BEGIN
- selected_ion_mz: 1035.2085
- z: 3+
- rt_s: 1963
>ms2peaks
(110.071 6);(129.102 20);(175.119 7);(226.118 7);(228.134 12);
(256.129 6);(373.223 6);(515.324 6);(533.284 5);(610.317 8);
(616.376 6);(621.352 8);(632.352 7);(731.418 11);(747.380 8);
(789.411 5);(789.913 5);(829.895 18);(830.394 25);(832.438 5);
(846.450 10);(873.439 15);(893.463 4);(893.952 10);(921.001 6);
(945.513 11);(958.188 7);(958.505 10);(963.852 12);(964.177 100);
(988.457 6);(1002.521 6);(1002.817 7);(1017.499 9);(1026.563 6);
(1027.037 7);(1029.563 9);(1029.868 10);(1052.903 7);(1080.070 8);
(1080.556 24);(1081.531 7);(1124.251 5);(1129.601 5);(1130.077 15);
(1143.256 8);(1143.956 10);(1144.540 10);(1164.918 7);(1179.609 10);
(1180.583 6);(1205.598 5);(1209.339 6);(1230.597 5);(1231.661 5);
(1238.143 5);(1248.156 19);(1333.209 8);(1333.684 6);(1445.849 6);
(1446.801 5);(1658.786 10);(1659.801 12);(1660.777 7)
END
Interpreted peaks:
- 175.119: y1
- 621.352: y4
- 873.439: y6
- 988.457: y7
- 1230.597: y9
- 1658.786: y13
- 829.895: y13^2
- 893.952: y14^2
- 1080.070: y17^2
- 1129.601: y18^2
- 610.317: b6
- 747.380: b7
- 846.450: b8
- 945.513: b9
- 1445.849: b13
- 373.223: internal-PFK
- 533.284: internal-PQGLH
- 632.352: internal-PQGLHV
- 110.071: Imm-H
- 830.394: y13^2 iso1
- 1659.801: y13 iso1
Best candidate: VDPQGLHVVPFKKPTTEELDHDFLWR
Confidence: 0.90
Could also be: n/a
Chemical formula: C144H215N37O40; Bonds covered: 11 of 25; Species: Akkermansia muciniphila; Neutral mass: 3102.604 Da

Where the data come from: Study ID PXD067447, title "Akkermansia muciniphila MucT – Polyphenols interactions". The sample derives from Akkermansia muciniphila ATCC BAA-835. Recorded for this sample: strain: MucT (ATCC BAA-835); material: cells; medium: basal medium; treatment: vehicle control; time: 21 h. Proteins were digested with trypsin. Instrument used: Orbitrap Exploris 480. Fragmentation used: HCD.